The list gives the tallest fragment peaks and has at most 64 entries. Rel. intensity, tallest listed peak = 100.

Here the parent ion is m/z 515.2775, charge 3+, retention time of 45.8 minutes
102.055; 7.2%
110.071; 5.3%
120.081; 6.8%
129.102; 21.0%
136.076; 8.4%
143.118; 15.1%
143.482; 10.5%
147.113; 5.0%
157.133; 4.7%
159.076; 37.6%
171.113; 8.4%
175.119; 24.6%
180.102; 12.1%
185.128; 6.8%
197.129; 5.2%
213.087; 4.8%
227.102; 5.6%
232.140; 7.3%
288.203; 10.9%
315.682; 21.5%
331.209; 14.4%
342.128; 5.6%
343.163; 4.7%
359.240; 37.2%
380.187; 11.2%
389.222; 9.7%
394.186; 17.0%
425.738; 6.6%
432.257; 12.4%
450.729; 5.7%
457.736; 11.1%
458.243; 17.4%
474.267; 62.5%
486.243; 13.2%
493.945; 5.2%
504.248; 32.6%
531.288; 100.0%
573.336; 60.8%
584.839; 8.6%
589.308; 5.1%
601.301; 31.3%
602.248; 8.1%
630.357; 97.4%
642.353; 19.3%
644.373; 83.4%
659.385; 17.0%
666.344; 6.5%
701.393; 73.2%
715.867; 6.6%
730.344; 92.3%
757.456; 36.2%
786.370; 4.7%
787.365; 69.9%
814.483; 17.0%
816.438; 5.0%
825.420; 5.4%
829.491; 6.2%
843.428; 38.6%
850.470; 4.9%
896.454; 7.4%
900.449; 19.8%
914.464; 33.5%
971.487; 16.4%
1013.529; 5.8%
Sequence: KLM[Oxidation]DPELAVD[Carbamidomethyl]ALR - 0.45 / KLM[Oxidation]DPE[Carbamidomethyl]LAVDALR - 0.40
The fragments leave the site open.
Protein: Condensin complex subunit 1 (dpy-28, Q9U2M1); Position in protein: 882-894; Protein's organism: Caenorhabditis elegans; Precursor neutral mass: 1542.811 Da
Fragment ions under the best match: y1 = 175.119; y2 = 288.203; y3 = 359.240; y4 = 531.288; y5 = 630.357; y5++ = 315.682; y6 = 701.393; y7 = 814.483; b3 = 389.222; b4 = 504.248; b5 = 601.301; b6 = 730.344; b7 = 843.428; b8 = 914.464; b8++ = 457.736; b9 = 1013.529; b4-H2O = 486.243; b6-CH4SO = 666.344; b7-H2O = 825.420; b8-CH4SO = 850.470; b8-H2O = 896.454; precursor-CH4SO+++ = 493.945; int AV-CO = 143.118; int LA-CO = 157.133; int AV = 171.113; int LA = 185.128; int DP = 213.087; int PE = 227.102; int DPE = 342.128; int AVD[Carbamidomethyl] = 343.163; imm. E = 102.055

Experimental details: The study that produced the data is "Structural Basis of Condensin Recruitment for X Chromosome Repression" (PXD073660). Biological source: Caenorhabditis elegans. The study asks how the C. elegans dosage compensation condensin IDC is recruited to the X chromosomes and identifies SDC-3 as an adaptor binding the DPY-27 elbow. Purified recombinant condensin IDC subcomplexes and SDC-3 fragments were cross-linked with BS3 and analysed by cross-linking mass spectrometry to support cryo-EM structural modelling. Digestion was done with trypsin. Instrument = Orbitrap Ascend.